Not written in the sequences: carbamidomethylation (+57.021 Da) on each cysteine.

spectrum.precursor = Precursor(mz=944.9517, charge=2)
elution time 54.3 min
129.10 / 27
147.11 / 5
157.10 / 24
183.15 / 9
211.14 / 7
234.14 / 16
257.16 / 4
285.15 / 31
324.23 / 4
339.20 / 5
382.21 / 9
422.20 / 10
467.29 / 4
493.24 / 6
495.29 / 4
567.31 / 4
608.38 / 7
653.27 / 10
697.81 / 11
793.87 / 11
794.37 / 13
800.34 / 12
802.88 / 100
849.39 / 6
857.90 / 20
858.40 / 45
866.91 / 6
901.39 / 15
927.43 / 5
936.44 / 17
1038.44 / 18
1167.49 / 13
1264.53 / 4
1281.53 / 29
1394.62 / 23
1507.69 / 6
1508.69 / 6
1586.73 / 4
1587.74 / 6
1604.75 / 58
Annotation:
129.10  a2
147.11  y1
157.10  b2
183.15  internal-PI-CO
211.14  internal-PI
234.14  y2
257.16  a3
285.15  b3
324.23  internal-PIL
339.20  internal-QPI
382.21  b4
422.20  y4
467.29  a5
493.24  y5
495.29  b5
567.31  internal-PILNE
608.38  b6
653.27  y6
697.81  y12++
793.87  y14-H2O++
794.37  y14-NH3++
800.34  y7
802.88  y14++
857.90  y15-H2O++
858.40  y15-NH3++
866.91  y15++
901.39  y8
936.44  prec-NH3++
1038.44  y9
1167.49  y10
1281.53  y11
1394.62  y12
1507.69  y13
1508.69  y13 isotope
1586.73  y14-H2O
1587.74  y14-H2O isotope
1604.75  y14
Interpretation: GVQPILNEHTFCAGMSK (0.99)
Modified residues: only the fixed ones
Elemental formula: C81H129N23O25S2
Calculated mass: 1887.8971 Da
Precursor mass error: -4.4 ppm
Explained intensity: 98%
From protein: Haptoglobin (HP, P00738)
Species: Homo sapiens
Measured neutral mass: 1887.889 Da
Residues the ladder does not order: G1-V2, G14-M15

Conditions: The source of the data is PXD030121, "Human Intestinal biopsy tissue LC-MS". The sample derives from Homo sapiens. Conditions of this sample: material: colon biopsy tissue; clinical group: severe ulcerative colitis; treatment: none (no infliximab history). The protein sample was treated with trypsin for digestion. Data were collected with HCD fragmentation on Orbitrap Exploris 480.